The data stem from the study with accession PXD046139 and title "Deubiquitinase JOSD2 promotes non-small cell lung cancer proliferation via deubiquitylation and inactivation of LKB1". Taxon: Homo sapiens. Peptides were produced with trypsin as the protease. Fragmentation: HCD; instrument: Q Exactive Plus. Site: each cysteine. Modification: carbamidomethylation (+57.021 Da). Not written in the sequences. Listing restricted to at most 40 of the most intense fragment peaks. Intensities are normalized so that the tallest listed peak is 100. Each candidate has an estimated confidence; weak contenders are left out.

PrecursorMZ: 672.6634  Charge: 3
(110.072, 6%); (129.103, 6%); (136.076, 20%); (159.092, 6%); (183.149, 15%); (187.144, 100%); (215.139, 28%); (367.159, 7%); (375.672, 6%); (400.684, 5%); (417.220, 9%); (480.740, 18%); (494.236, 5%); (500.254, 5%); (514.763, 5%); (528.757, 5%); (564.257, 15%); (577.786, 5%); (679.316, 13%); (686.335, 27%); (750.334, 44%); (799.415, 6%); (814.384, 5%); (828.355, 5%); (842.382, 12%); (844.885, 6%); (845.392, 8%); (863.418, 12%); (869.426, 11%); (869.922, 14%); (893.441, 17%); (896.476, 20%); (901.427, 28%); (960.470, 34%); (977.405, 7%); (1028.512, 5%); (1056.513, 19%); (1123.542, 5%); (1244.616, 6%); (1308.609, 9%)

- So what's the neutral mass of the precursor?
  Applying (m/z − 1.00728) × 3 yields 2014.968 Da.

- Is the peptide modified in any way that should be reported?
  Yes. Mods: oxidation on M13.

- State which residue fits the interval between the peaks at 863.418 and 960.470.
  The two peaks differ by 97.052; this matches proline (P), residue mass 97.053.

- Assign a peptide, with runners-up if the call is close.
  * TLLDQHGQYPIWM(+15.99)NQR (high)

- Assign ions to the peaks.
  110.072 = immonium H, 136.076 = immonium Y, 159.092 = immonium W, 187.144 = a2, 215.139 = b2, 367.159 = y5-NH3++, 375.672 = y5++, 417.220 = y3, 480.740 = y7++, 494.236 = internal-LDQH, 500.254 = y4-CH4SO, 528.757 = b9++, 564.257 = y4, 686.335 = y5-CH4SO, 750.334 = y5, 844.885 = y13++, 845.392 = y13++ iso1, 863.418 = y6, 869.426 = y14-CH4SO++, 869.922 = y14-CH4SO++ iso1, 893.441 = b8, 896.476 = y7-CH4SO, 901.427 = y14++, 960.470 = y7, 1028.512 = a9, 1056.513 = b9, 1123.542 = y8, 1244.616 = y10-CH4SO, 1308.609 = y10